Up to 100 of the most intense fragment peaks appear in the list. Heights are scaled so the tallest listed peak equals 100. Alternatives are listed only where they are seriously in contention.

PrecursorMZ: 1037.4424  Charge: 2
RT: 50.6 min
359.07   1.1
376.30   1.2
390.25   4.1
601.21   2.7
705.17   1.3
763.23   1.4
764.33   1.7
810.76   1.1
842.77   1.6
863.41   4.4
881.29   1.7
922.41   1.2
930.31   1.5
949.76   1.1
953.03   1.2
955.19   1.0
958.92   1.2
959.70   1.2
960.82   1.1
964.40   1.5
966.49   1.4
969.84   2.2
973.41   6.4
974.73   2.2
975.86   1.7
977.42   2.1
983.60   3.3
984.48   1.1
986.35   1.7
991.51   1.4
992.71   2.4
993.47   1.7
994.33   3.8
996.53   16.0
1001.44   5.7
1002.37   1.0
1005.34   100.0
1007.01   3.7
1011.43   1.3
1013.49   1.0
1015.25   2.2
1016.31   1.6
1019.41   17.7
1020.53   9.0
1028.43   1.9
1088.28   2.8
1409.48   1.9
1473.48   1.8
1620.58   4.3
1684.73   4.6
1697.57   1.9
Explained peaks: 1684.73: y13, 390.25: b1 +(tmt)-C(cam), 601.21: b3 +PN, 1088.28: b7
Sequences that fit:
  (tmt)-C(cam)PNPTC(cam)ENM(ox)NFSW(ox)R | low, 40%
Precursor neutral mass: 2072.870 Da

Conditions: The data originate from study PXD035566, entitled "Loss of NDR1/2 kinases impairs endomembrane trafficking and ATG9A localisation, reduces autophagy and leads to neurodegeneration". Taxon: Mus musculus. Sample details: strain: C57BL/6J background; material: hippocampus; time: postnatal day 20; extract: total proteome (phospho-enrichment flow-through), high-pH reversed-phase fraction; tmt mix: 5 control and 5 Ndr1/2 double knockout hippocampi; fraction: high-pH fraction 4. Enzymatic digestion was performed using trypsin. Acquired on Orbitrap Eclipse with CID. Fragment masses are of low resolution, good to about 0.5 m/z.